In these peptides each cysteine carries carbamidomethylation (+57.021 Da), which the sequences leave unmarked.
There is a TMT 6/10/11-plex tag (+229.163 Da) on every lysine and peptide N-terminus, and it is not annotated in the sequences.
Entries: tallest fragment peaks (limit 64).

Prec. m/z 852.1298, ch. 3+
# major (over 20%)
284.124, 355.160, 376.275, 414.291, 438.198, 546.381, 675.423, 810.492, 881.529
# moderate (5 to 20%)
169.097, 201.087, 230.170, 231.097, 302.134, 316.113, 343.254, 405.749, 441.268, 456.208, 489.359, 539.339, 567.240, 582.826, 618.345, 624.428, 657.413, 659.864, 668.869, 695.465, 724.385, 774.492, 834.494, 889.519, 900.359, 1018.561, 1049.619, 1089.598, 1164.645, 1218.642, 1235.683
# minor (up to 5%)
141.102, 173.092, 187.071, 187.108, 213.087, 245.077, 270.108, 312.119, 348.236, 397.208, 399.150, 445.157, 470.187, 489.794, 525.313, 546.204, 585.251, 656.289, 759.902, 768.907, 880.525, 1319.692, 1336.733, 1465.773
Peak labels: 376.275 y1 +K, 489.359 y2 +L, 546.381 y3 +G, 675.423 y4 +E, 774.492 y5 +V, 889.519 y6 +D, 1018.561 y7 +E, 1089.598 y8 +A, 1218.642 y9 +E, 1319.692 y10 +T, 343.254 b1 +L, 414.291 b2 +A, 624.428 b4 +PL, 695.465 b5 +A, 810.492 b6 +D, 881.529 b7 +A, 1049.619 b9 +PA, 1164.645 b10 +D, 1235.683 b11 +A, 1336.733 b12 +T, 1465.773 b13 +E, 657.413 y4-H2O, 141.102 int(AP-CO), 169.097 int(AP), 173.092 int(AT), 187.071 int(AD), 201.087 int(EA), 213.087 int(TE-H2O), 231.097 int(TE), 245.077 int(ED), 284.124 int(DAP), 302.134 int(ATE), 316.113 int(AED), 355.160 int(ADAP), 397.208 int(PLAD), 445.157 int(EAED), 456.208 int(PADAT), 585.251 int(PADATE), 230.170 whole tag
Top candidate: LAPLADAPADATEAEDVEGLK
Probability correct: 99%
Close rivals: none
Modified residues: only the fixed ones
Chemical formula: C106[13C]8H186N24[15N]2O39
Matched intensity: 82%
Bond coverage: 18 of 20
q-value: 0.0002
Order not fixed by the main ion series: P3-L4, P8-A9

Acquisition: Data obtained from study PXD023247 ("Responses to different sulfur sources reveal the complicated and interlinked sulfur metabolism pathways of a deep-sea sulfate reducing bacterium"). organism=Oceanidesulfovibrio marinus. Proteins were proteolysed with trypsin. Instrument: Q Exactive Plus (fragmentation by HCD).